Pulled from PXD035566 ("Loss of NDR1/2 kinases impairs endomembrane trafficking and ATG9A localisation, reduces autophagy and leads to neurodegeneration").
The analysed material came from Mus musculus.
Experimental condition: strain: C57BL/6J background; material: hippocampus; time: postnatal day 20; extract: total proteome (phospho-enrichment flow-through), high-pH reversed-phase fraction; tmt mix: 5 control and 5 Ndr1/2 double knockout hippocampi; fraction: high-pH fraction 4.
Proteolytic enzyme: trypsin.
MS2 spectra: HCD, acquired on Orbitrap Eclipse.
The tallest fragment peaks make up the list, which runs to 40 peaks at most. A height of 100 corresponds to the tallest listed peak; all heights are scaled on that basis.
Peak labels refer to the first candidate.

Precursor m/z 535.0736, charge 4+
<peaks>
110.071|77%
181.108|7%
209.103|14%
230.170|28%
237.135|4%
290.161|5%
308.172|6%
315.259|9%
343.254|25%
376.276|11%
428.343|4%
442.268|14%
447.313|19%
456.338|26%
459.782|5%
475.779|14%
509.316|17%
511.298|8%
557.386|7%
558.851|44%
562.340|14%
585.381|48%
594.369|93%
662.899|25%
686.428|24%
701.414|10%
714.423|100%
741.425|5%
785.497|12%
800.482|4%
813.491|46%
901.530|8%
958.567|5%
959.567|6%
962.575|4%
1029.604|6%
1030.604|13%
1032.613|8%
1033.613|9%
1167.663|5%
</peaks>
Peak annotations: y1 +K[TMT6plex] 376.276; y2 +A 447.313; y3 +D 562.340; y6²⁺ +TVR 459.782; y7²⁺ +V 509.316; y8²⁺ +V 558.851; y9²⁺ +A 594.369; y10²⁺ +H 662.899; y10³⁺ 442.268; b1 +[TMT6plex]-L 343.254; b2 +I 456.338; b3 +E 585.381; b4 +E 714.423; b5 +V 813.491; b6²⁺ +H 475.779; b7²⁺ +A 511.298; y4-NH3 701.414; y5-NH3 800.482; y6-NH3 901.530; a1 315.259; a2 428.343; a3 557.386; a4 686.428; a5 785.497; internal HA-CO 181.108; internal HA 209.103; internal VH 237.135; internal VHA 308.172; imm(H) 110.071; whole tag 230.170
Proposed sequence: [TMT6plex]-LIEEVHAVVTVRDAK[TMT6plex]
Conf.: high, 99%
Modified residues: a TMT 6/10/11-plex tag on the N-terminus and a TMT 6/10/11-plex tag on K15; Share of listed intensity explained: 92%; Backbone bonds with an ion: 12 of 14; Protein match: AP-2 complex subunit sigma (Ap2s1, P62743); Organism: Mus musculus; Order not shown by the fragments: T10-R12